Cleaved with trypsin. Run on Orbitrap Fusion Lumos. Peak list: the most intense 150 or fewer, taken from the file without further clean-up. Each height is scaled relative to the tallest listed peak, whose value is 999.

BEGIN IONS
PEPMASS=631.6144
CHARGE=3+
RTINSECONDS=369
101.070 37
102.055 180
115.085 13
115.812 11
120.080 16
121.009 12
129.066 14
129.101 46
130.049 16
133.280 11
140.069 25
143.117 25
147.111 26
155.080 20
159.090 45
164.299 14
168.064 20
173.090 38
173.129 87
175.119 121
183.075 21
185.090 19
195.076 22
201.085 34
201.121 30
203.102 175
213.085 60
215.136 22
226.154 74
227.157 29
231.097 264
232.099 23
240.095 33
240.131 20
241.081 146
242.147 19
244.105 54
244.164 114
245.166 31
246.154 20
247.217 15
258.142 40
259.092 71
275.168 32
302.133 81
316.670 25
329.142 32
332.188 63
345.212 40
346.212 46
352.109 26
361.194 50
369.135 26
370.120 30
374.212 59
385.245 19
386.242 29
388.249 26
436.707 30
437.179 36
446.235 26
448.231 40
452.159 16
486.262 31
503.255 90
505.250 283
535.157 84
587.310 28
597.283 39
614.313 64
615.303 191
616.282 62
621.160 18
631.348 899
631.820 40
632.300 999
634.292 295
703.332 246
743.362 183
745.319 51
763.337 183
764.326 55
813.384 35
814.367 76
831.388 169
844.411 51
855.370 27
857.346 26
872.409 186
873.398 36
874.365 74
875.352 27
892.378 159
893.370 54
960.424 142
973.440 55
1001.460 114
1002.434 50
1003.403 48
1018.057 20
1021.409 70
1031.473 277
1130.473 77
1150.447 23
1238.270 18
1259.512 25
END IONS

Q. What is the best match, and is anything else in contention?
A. SLREEQEEEEEGSWR
Chance of being right: 99%

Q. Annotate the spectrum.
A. {"634.292": "y5", "505.250": "y4", "615.303": "b5", "872.409": "b7", "743.362": "b6", "763.337": "y6", "102.055": "imm(E)", "892.378": "y7", "175.119": "y1", "1001.460": "b8", "173.129": "a2", "1130.473": "b9", "874.365": "y7-18", "1021.409": "y8", "616.282": "y5-18", "745.319": "y6-18", "844.411": "a7", "361.194": "y2", "1003.403": "y8-18", "159.090": "imm(W)", "448.231": "y3", "101.070": "imm(Q)", "486.262": "b4", "436.707": "b7^2", "201.121": "b2", "587.310": "a5", "855.370": "b7-17", "875.352": "y7-17", "1259.512": "b10", "1150.447": "y9"}

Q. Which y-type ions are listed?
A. y1, y2, y3, y4, y5, y6, y7, y8 and y9.